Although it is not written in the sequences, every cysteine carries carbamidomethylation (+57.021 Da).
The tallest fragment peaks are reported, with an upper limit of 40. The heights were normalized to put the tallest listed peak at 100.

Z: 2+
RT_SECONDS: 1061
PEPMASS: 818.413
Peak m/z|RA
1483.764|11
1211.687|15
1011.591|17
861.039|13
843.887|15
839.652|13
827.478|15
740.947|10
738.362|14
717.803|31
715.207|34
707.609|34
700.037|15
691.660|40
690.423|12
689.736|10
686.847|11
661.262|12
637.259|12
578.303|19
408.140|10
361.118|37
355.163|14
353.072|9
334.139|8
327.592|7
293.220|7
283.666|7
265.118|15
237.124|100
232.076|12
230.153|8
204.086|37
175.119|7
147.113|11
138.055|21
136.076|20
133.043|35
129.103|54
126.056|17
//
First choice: TYCAEIAHNISTKK
Posterior probability: 0.90
Calculated monoisotopic mass: 1634.8086 Da | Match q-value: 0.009 | Protein: Large ribosomal subunit protein eL32y (RPL32B, Q9FHG2) | Residues whose order the peaks leave open: T1-Y2, A4-E5, I6-A7, N9-K13
Peak identities: 129.103 [y1-H2O] | 133.043 [imm C(cam)] | 136.076 [imm Y] | 147.113 [y1] | 237.124 [a2] | 265.118 [b2] | 361.118 [int(CAE)] | 690.423 [y6] | 827.478 [y7] | 1011.591 [y9] | 1211.687 [y11]

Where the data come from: Sampled organism(s): Arabidopsis thaliana. Sample details: material: seedlings, 3 days old; strain: Col-0; genotype: pACTIN2::FLAG-eL18y transgenic; extract: anti-FLAG immunoprecipitate; method: in-gel digest, nanoLC-MS/MS Q Exactive. Cleaved with trypsin. The fragmentation method was HCD.